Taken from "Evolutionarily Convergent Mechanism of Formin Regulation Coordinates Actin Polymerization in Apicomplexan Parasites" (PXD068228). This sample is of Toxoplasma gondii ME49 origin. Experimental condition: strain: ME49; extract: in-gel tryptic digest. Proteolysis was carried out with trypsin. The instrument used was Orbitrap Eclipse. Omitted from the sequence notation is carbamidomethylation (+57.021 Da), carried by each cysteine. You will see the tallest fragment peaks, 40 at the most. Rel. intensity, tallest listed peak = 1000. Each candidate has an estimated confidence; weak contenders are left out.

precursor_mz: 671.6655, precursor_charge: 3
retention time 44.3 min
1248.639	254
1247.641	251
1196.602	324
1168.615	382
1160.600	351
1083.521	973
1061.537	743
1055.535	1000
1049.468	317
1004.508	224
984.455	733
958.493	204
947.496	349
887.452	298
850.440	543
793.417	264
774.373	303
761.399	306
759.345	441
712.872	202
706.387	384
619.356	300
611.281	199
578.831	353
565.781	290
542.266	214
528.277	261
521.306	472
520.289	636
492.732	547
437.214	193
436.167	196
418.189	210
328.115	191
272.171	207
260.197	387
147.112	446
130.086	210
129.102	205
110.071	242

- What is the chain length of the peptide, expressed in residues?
  20 residues.

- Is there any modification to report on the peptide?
  No, none.

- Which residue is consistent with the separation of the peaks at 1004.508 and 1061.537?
  Gap of 57.029 observed, consistent with residue mass 57.021 for glycine (G).

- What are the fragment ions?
  m/z 110.071: imm. H
m/z 272.171: y2
m/z 328.115: b3-17
m/z 418.189: b8-18^2
m/z 520.289: y4
m/z 611.281: b6-18
m/z 619.356: y5
m/z 706.387: y6
m/z 793.417: y7
m/z 850.440: y8
m/z 947.496: y9
m/z 1004.508: y10
m/z 1049.468: b11-17
m/z 1061.537: y11
m/z 1160.600: y12
m/z 1247.641: y13
m/z 1248.639: y13 M+1

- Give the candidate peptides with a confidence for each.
  QDTAVNHSVGGPGSSVFTPR (very strong, 99%)

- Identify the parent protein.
  RSC6/BAF60A-like with A SWIB domain, related protein (TGME49_248120, S8G9L3), residues 249 to 268.